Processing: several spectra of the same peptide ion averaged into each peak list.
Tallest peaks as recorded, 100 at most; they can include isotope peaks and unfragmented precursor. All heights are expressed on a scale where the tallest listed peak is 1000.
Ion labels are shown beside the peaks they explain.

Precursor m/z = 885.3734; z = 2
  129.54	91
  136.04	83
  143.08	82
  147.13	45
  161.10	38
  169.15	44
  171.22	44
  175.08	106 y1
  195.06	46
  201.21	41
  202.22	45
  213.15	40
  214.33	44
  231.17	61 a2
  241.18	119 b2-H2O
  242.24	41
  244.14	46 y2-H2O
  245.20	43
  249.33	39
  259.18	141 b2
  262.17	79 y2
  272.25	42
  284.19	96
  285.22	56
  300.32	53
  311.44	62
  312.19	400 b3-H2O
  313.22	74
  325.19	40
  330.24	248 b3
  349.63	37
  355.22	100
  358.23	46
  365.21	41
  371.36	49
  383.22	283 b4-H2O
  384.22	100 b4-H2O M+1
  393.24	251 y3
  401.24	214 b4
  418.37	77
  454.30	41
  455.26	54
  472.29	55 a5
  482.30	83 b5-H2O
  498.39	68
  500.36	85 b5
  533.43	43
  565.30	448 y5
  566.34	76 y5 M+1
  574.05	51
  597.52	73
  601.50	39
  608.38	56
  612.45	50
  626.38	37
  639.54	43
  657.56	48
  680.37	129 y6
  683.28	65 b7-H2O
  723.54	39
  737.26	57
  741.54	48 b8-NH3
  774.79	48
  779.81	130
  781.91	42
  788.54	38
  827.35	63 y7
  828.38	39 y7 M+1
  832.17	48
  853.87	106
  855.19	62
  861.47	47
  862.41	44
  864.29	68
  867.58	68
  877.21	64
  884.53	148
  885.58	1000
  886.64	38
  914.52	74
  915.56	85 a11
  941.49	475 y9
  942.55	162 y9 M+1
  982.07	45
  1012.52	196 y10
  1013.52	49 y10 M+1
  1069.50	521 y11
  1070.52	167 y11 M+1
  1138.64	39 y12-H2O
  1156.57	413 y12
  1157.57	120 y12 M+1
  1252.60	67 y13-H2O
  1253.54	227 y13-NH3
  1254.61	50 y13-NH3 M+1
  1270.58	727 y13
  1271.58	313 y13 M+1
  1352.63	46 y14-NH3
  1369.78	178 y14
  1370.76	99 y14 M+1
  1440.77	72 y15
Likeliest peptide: EEAAVNSGAGGFDGDMSR - 99%
Share of listed intensity explained: 62%
Bond coverage: 14 of 17
Order not shown by the fragments: G14-D15

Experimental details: Sample species: Zea mays. Fragmentation was done with HCD. Fragments were measured at unit resolution, so match them within 0.5 m/z.